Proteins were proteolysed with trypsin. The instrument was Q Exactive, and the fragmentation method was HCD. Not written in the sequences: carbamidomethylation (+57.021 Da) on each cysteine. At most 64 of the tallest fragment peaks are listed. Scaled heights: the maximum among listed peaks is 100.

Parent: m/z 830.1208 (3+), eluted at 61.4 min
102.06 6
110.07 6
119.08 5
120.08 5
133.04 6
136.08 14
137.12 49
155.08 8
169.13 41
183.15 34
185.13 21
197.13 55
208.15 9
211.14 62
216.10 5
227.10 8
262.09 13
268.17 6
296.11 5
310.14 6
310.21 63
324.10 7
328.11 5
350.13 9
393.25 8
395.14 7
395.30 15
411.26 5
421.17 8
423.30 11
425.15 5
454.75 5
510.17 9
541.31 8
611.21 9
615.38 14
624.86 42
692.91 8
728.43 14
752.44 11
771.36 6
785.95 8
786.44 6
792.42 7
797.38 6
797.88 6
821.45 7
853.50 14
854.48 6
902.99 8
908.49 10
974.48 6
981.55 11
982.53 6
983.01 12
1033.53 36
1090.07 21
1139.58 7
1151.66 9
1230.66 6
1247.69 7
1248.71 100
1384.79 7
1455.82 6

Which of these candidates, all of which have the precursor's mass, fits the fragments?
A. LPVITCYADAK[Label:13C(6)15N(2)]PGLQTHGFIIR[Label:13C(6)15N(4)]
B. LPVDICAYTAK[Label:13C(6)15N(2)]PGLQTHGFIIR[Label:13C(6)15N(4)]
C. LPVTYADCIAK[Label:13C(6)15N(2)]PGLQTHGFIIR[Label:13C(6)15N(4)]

A
How many b and y ions does each candidate match? 19 for A, 14 for B and 15 for C.

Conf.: high, 99%
Fragment assignments:
185.13  y1
615.38  y5
752.44  y6
853.50  y7
981.55  y8
1151.66  y10
1248.71  y11
624.86  y11++
692.91  y12++
728.43  y13++
785.95  y14++
821.45  y15++
902.99  y16++
983.01  y17++
1033.53  y18++
1090.07  y19++
792.42  y21+++
211.14  b2
310.21  b3
423.30  b4
974.48  y17-NH3++
183.15  a2
395.30  a4
155.08  internal PG
169.13  internal PV-CO
197.13  internal PV
208.15  internal AK[Label:13C(6)15N(2)]
262.09  internal TC
268.17  internal PGL
296.11  internal CY-CO
324.10  internal CY
350.13  internal YAD
395.14  internal CYA
411.26  internal PVIT
421.17  internal YADA
425.15  internal TCY
510.17  internal CYAD
110.07  imm(H)
120.08  imm(F)
133.04  imm(C(cam))
136.08  imm(Y)